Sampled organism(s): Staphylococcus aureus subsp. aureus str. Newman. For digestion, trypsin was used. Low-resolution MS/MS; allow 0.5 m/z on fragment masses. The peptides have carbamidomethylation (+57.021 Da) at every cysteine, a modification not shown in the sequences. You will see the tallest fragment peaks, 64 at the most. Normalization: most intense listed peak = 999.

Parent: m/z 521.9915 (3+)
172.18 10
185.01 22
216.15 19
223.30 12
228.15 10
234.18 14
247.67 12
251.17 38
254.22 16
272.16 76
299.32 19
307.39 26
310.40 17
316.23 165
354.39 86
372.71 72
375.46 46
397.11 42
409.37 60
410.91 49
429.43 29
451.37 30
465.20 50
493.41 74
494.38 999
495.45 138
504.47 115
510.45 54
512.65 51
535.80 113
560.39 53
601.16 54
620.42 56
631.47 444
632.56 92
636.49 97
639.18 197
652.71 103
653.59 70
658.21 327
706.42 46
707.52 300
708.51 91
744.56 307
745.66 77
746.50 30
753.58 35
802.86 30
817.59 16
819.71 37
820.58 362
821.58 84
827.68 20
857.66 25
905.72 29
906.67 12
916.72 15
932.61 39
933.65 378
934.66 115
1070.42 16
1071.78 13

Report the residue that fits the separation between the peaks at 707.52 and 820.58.
Peak-to-peak difference 113.06; matches leucine or isoleucine (L/I), residue mass 113.08.

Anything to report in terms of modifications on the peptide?
Reportable modification: yes; a heavy SILAC label on R1 and a heavy SILAC label on R13.

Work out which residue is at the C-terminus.
R, that is, arginine.

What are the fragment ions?
316.23 is y5^2; 354.39 is b6^2; 409.37 is b3; 410.91 is b7^2; 429.43 is y7^2; 494.38 is y4; 495.45 is y4 13C; 504.47 is b4-18; 535.80 is b9^2; 631.47 is y5; 632.56 is y5 13C; 636.49 is b5; 707.52 is b6; 708.51 is b6 13C; 744.56 is y6; 745.66 is y6 13C; 820.58 is b7; 821.58 is b7 13C; 857.66 is y7; 933.65 is b8; 934.66 is b8 13C

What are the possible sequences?
R(+10.01)LELNAIIHPIVR(+10.01), probability 99%